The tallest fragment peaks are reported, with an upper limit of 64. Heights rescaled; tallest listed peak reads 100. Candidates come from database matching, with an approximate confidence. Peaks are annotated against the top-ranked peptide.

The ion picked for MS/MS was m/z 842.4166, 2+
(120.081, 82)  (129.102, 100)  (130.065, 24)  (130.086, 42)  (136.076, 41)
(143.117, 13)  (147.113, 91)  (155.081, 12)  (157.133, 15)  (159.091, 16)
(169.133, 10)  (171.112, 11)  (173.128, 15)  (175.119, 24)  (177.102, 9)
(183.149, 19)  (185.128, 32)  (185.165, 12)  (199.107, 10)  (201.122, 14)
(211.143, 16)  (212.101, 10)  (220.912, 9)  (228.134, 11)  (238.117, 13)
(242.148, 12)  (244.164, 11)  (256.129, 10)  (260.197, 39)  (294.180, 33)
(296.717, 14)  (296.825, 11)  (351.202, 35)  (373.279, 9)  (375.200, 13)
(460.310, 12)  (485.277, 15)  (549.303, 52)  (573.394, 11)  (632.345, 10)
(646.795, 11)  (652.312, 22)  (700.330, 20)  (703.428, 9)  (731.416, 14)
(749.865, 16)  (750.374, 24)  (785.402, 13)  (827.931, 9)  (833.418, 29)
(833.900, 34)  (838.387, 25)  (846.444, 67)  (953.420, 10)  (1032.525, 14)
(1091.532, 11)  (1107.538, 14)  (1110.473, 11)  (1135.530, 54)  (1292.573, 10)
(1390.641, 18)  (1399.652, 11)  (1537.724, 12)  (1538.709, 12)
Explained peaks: 147.113 (y(1)+ +K); 294.180 (y(2)+ +F); 351.202 (y(3)+ +G); 549.303 (y(5)+ +PT); 652.312 (y(6)+ +C); 838.387 (y(7)+ +W); 953.420 (y(8)+ +D); 485.277 (b(4)+); 632.345 (b(5)+ +F); 731.416 (b(6)+ +V); 846.444 (b(7)+ +D); 1032.525 (b(8)+ +W); 1135.530 (b(9)+ +C); 1390.641 (b(12)+ +PTG); 1537.724 (b(13)+ +F); 129.102 (y(1)-H2O+); 130.086 (y(1)-NH3+); 1107.538 (a(9)+); 833.418 (prec-H2O++); 833.900 (prec-NH3++); 171.112 (internal PT-CO); 173.128 (internal SI-CO); 199.107 (internal PT); 201.122 (internal SI); 238.117 (internal PTG-H2O); 242.148 (internal IQ); 256.129 (internal PTG); 375.200 (internal QFV); 120.081 (F immonium); 159.091 (W immonium)
Sequences that fit:
1) RSIQFVDWCPTGFK, probability 0.99
Modifications: none; Formula: C78H114N20O20S; Theoretical neutral mass: 1682.8239 Da; Precursor error: -3.1 ppm; Matched intensity: 63%; Bonds covered: 9 of 13; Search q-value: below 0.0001; Measured neutral mass: 1682.819 Da; Order not shown by the fragments: R1-Q4, P10-T11

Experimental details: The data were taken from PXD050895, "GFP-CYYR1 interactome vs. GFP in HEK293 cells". The material is from Homo sapiens. GFP-Trap pull-down from transfected HEK293 lysates, on-bead trypsin/LysC digestion, C18 StageTip desalting; nanoLC (50 cm C18, 91 min gradient) on Q Exactive HF-X, data-dependent top-20 HCD, label-free quantification. Sample conditions: strain: HEK293; material: cell lysate; extract: GFP-Trap affinity pull-down. Enzyme: trypsin. How were the spectra acquired? On Q Exactive HF-X, using HCD.